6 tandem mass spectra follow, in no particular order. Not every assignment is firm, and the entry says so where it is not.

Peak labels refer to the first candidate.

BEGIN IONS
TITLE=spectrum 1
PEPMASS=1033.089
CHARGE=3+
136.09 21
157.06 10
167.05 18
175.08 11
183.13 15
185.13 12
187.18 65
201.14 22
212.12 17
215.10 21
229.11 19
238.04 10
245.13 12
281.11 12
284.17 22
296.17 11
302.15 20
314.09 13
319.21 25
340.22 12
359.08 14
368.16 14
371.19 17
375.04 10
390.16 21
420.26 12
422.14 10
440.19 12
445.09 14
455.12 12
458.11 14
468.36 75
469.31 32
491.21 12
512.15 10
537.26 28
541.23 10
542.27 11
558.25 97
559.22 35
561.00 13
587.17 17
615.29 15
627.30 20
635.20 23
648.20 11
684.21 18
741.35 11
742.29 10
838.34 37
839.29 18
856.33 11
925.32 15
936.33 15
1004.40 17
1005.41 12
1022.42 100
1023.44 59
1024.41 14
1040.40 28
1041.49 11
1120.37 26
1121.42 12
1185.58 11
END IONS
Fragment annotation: no assignments
Candidate: no peptide assigned

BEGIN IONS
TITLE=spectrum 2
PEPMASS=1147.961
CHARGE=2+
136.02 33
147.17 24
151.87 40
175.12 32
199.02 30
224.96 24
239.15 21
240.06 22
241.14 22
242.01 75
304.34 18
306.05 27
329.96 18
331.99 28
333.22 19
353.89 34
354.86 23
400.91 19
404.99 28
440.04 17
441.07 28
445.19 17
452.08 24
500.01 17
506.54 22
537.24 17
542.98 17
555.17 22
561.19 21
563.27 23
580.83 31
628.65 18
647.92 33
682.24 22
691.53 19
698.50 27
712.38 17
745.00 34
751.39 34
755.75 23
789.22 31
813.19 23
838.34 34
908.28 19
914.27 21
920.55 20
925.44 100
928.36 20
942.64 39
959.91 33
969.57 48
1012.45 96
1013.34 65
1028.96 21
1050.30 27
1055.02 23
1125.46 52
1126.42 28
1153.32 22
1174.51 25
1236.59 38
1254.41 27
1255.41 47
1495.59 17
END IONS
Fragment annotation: no assignments
Candidate: no confident match

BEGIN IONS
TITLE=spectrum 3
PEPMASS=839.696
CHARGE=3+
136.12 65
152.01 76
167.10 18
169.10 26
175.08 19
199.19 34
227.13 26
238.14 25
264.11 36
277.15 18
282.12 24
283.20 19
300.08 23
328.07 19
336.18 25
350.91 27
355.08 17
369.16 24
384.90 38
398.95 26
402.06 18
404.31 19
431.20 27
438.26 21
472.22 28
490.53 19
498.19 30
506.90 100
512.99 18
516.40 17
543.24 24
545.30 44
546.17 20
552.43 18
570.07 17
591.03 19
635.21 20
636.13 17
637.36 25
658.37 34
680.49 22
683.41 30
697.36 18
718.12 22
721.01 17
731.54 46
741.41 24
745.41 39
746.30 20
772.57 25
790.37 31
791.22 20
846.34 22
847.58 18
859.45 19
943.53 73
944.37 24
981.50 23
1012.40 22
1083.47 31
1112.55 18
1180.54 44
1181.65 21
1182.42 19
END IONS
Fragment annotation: no assignments
Candidate: not identified

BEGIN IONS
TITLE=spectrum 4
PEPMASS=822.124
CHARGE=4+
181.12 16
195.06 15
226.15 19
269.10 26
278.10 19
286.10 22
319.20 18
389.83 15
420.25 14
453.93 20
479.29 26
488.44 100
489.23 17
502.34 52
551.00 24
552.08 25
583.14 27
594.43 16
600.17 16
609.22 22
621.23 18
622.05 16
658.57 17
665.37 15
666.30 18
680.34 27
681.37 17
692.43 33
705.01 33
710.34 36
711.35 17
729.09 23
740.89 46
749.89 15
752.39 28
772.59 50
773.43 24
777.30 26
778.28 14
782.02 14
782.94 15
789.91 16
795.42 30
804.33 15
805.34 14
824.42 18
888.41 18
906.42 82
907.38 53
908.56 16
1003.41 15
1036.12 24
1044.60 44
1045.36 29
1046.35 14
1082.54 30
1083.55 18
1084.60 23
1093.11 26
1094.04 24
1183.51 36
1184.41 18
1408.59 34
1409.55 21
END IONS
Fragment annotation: 319.20 y3, 420.25 y4, 665.37 y7, 752.39 y8, 1082.54 y12, 1183.51 y13, 1408.59 y15, 705.01 y15^2, 1044.60 y21^2, 1093.11 y22^2, 286.10 b2, 609.22 b5, 710.34 b6, 269.10 b2-NH3, 692.43 b6-H2O, 906.42 b8-H3PO4, 453.93 b8-H3PO4^2, 502.34 b9-H3PO4^2, 795.42 a7, 711.35 b6 isotope, 907.38 b8-H3PO4 isotope, 1083.55 y12 isotope, 1184.41 y13 isotope, 1409.55 y15 isotope
Candidate: ERPPETLT[Phospho]PPPPYGHQPQTGSGESSGTTGDK - 85% or ERPPETLTPPPPY[Phospho]GHQPQTGSGESSGTTGDK - 5%
The peaks do not settle the modification site.

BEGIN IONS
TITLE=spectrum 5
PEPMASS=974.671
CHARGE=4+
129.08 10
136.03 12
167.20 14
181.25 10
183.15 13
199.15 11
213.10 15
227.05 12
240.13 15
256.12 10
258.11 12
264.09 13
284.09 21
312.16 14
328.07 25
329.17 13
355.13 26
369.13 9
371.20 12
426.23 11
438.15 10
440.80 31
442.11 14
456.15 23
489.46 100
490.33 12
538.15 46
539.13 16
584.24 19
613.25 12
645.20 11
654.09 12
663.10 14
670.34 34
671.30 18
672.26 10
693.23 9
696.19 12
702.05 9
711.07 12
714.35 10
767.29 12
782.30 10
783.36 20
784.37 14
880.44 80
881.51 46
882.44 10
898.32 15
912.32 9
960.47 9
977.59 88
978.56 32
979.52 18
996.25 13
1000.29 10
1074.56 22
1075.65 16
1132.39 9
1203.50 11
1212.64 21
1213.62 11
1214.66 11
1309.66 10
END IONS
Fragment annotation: no assignments
Candidate: no confident match

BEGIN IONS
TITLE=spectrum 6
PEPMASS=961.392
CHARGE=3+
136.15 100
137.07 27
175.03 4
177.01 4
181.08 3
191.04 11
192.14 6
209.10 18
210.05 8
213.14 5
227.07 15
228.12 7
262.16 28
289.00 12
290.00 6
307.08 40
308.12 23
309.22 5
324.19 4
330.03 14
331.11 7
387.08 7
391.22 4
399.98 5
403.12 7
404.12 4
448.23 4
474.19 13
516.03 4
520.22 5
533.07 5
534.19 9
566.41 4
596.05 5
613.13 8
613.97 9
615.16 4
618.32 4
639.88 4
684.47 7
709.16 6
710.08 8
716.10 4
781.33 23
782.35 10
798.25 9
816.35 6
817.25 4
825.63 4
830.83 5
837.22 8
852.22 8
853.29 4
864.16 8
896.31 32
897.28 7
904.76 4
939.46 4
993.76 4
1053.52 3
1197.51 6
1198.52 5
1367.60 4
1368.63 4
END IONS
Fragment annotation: 175.03 y1, 262.16 y2, 474.19 y4, 781.33 y7, 391.22 y7^2, 939.46 y9, 1053.52 y10, 1197.51 y12, 1367.60 y14, 896.31 y19^2, 307.08 b2-NH3, 716.10 b5-H3PO4, 709.16 b12-H3PO4^2, 782.35 y7 isotope, 1198.52 y12 isotope, 1368.63 y14 isotope
Candidate: S[Phospho]RS[Phospho]RS[Phospho]PT[Phospho]PPSAAGLGSNSAPPIPDSR - 55% or S[Phospho]RSRS[Phospho]PT[Phospho]PPS[Phospho]AAGLGSNSAPPIPDSR - 15% or S[Phospho]RS[Phospho]RS[Phospho]PTPPS[Phospho]AAGLGSNSAPPIPDSR - 10% or S[Phospho]RS[Phospho]RSPT[Phospho]PPS[Phospho]AAGLGSNSAPPIPDSR - 5%
The peaks do not settle the modification site.

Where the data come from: Sampled organism(s): Mus musculus. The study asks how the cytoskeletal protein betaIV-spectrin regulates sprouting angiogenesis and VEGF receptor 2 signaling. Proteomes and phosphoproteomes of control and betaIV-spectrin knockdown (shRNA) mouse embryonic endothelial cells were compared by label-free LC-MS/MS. Recorded on Orbitrap Fusion Lumos. Fragment masses are of low resolution, good to about 0.5 m/z.